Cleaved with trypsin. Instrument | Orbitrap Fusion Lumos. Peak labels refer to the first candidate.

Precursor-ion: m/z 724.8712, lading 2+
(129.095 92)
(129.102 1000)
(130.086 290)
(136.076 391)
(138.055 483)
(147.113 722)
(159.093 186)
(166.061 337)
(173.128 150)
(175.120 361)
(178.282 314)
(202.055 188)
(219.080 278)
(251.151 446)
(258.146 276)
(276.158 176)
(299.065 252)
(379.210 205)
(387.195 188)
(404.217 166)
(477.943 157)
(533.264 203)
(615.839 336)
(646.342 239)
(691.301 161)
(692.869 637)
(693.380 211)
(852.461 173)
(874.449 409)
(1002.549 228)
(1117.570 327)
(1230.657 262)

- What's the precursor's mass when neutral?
  1447.728 Da, the result of (m/z minus 1.00728) times 2.

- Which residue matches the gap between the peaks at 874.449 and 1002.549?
  The gap amounts to 128.100; the matching residue is lysine (K) at residue mass 128.095.

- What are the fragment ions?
  129.102 [y1-H2O] | 147.113 [y1] | 692.869 [precursor-CH4SO++] | 874.449 [y7] | 615.839 [y10++] | 1117.570 [y9] | 130.086 [y1-NH3] | 219.080 [b2] | 258.146 [y2-H2O] | 1230.657 [y10] | 646.342 [y5] | 1002.549 [y8] | 533.264 [y4] | 387.195 [y3-NH3] | 276.158 [y2] | 404.217 [y3]

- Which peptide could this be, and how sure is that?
  AM[Oxidation]LDKEVLEQEK - 99%

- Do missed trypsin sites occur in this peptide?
  Total missed: 1 (after K5).